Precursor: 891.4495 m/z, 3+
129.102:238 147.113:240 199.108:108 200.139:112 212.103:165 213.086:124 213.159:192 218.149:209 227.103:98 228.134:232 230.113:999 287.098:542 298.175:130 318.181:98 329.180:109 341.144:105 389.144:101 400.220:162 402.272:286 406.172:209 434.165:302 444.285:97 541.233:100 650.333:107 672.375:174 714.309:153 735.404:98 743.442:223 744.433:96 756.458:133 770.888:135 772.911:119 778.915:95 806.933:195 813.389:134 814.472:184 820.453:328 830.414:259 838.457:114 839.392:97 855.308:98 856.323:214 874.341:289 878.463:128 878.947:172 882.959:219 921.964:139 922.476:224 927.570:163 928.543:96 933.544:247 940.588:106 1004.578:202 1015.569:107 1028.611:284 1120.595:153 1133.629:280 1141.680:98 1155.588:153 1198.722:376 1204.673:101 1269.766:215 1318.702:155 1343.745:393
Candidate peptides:
  DGNFPTVVSPNPENAEALSM[Oxidation]AIALAK | 0.99
Modified residues: oxidation on M20 | Formula: C116H186N30O40S | Calculated monoisotopic mass: 2671.3163 Da | Mass error: +3.9 ppm | Backbone bonds with an ion: 14 of 25 | Order not fixed by the main ion series: D1-N3, P5-V8, P10-N11, P12-E13, S19-I22, A23-L24
Identified fragments: {"y1-18": 129.102, "y1": 147.113, "y2-18": 200.139, "y2": 218.149, "b3": 287.098, "internal-PTV": 298.175, "internal-NPE": 341.144, "y4": 402.272, "a4": 406.172, "b4": 434.165, "b7-17": 714.309, "y8-64": 756.458, "y15(2+)": 772.911, "b8-17": 813.389, "y8": 820.453, "b8": 830.414, "y17(2+)": 878.463, "y18(2+)": 921.964, "y9": 933.544, "y10-64": 940.588, "y10": 1004.578, "y11": 1133.629, "y12": 1204.673, "y13": 1318.702}

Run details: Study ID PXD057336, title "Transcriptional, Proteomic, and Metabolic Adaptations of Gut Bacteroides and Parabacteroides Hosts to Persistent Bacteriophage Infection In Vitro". Cleavage enzyme: trypsin. Acquisition details: instrument Orbitrap Exploris 480, fragmentation HCD.